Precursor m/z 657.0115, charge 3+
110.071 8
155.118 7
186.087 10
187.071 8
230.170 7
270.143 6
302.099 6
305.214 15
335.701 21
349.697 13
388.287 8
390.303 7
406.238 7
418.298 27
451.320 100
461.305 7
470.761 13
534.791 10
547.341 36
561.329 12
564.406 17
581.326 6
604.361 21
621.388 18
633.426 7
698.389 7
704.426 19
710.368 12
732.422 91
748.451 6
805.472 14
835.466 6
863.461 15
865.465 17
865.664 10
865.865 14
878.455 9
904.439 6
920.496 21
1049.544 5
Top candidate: [+304.2071]-LEGQMGEDGN[-17.0265]SIK[+304.2071]
Confidence: 0.75
Ion assignments:
y1: 451.320
y2: 564.406
y4: 748.451
y5: 805.472
b1: 418.298
b2: 547.341
b3: 604.361
b4: 732.422
b5: 863.461
y3-H2O: 633.426
a1: 390.303
a4: 704.426
a5: 835.466
int. GQ: 186.087
int. EG: 187.071
int. GED: 302.099
cleaved tag: 305.214

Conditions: In terms of species, the sample is from Homo sapiens. Urea lysis, LysC/trypsin digestion, HLB desalting, TMT labelling with a pooled internal standard per batch, high-pH reversed-phase offline fractionation, nano C18 180-min gradient, data-dependent HCD MS/MS on Orbitrap Astral. Experimental condition: run type: fraction series; material: spinal cord tissue; extract: high-pH reversed-phase peptide fraction; fraction: 62. Digestion: trypsin. Instrument used: Orbitrap Astral. Fragmentation used: HCD.